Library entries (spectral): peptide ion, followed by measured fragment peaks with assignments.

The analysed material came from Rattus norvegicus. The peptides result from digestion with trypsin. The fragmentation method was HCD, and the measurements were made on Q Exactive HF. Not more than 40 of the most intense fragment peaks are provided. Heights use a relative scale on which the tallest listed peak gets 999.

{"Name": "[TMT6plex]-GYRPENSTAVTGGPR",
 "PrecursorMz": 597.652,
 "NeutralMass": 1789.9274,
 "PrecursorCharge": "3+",
 "peaks": [[110.0716, 419], [158.0927, 223, "y1-NH3"], [175.1189, 717, "y1"], [230.1708, 606, "intact tag"], [248.1810, 208], [255.1441, 562, "y2-NH3"], [301.2063, 351], [303.6827, 296, "b3++"], [304.2949, 196], [312.1659, 261, "y3-NH3"], [360.1991, 294], [416.7305, 288, "b5++"], [487.2639, 444, "y5"], [556.3344, 259], [565.3094, 388], [566.8306, 535], [570.2963, 204], [579.3011, 391], [582.9732, 341], [583.3085, 424], [586.3320, 347, "y6"], [588.3071, 999], [589.3282, 614, "b3-NH3"], [603.3102, 521, "b9++"], [612.3448, 252], [624.3076, 201], [652.8466, 357, "b10++"], [657.3698, 393, "y7"], [703.3629, 240, "b11++"], [731.8746, 287, "b12++"], [758.4189, 388, "y8"], [760.3936, 580, "b13++"], [816.9074, 247], [817.4106, 904], [834.4246, 280], [845.4444, 266, "y9"], [959.4863, 200, "y10"], [1036.4918, 298], [1039.4916, 252], [1185.5789, 231, "y12"]]}
Confidence: near certain, 99%